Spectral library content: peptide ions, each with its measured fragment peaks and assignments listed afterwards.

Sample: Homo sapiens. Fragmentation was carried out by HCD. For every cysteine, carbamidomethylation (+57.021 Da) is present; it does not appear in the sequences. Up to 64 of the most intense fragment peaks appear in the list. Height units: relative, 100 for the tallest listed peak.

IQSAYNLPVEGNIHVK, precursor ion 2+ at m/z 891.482
110.072	1	imm(H)
131.118	5	?
136.076	8	imm(Y)
169.134	1	?
200.140	1	?
209.140	1	internal HV-CO
216.098	3	internal QS
225.124	6	b2-NH3+
237.135	3	internal HV
242.150	19	b2+
246.181	1	y2+
269.125	3	internal QSA-H2O
278.114	8	internal YN
287.136	3	internal QSA
311.173	6	b3-H2O+
322.140	3	internal SAY
329.183	9	b3+
365.182	3	?
382.210	8	b4-H2O+
383.240	12	y3+
391.201	2	internal YNL
400.220	3	b4+
422.209	3	?
432.188	1	?
436.182	3	internal SAYN
450.198	4	internal QSAY
452.214	1	?
496.324	3	y4+
497.235	1	internal PVEGN
521.279	4	?
531.255	3	?
532.242	4	?
547.217	3	?
549.268	8	?
610.309	5	?
615.282	3	?
632.306	1	?
642.287	3	?
650.336	2	?
659.316	3	b6-H2O+
660.300	12	b6-NH3+
667.390	12	y6+
676.342	3	?
677.330	4	b6+
719.388	3	?
745.387	3	?
747.380	11	?
755.375	2	?
762.411	3	a7+
763.375	5	?
773.384	1	b7-NH3+
790.411	6	b7+
791.403	2	?
796.433	8	y7+
846.447	12	?
895.495	5	y8+
974.540	4	y9-H2O+
975.530	3	y9-NH3+
992.553	100	y9+
1105.635	14	y10+
1202.653	1	y11-NH3+
1219.689	15	y11+
1382.737	9	y12+
1540.813	10	y14+
How sure: 0.99

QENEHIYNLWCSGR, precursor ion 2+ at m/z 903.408
129.103	9	?
136.076	6	imm(Y)
147.114	3	?
159.092	4	imm(W)
175.120	4	y1+
181.098	3	?
216.099	3	internal EN-CO
240.098	4	b2-H2O+
244.094	6	internal EN
246.128	3	?
251.151	4	internal HI
258.108	6	b2+
319.174	10	y3+
339.204	3	?
341.220	8	?
355.127	8	b3-NH3+
357.216	8	?
381.152	3	internal NEH
435.190	20	?
479.202	16	y4+
483.189	6	b4-H2O+
593.233	17	?
594.229	3	?
610.270	6	?
620.250	7	b5-H2O+
621.225	31	b5-NH3+
638.250	16	b5+
639.265	3	?
653.319	9	y10++
665.281	22	y5+
706.326	6	?
723.350	8	?
734.311	16	b6-NH3+
751.345	9	b6+
752.339	3	?
774.865	6	y12++
775.368	7	y12++ M+1
778.359	11	y6+
799.464	12	?
839.429	12	?
885.895	14	?
886.386	27	?
887.404	8	?
892.412	31	y7+
894.401	53	precursor-H2O++
894.895	100	precursor-NH3++
897.382	3	b7-NH3+
900.526	10	?
1011.427	6	b8-NH3+
1055.474	78	y8+
1066.457	7	?
1100.633	7	?
1106.512	5	?
1124.532	8	?
1125.520	3	?
1168.554	38	y9+
1201.677	7	?
1204.645	7	?
1305.621	16	y10+
1306.627	18	y10+ M+1
1326.721	9	?
1434.669	7	y11+
1462.821	5	?
1493.706	3	?
How sure: 0.99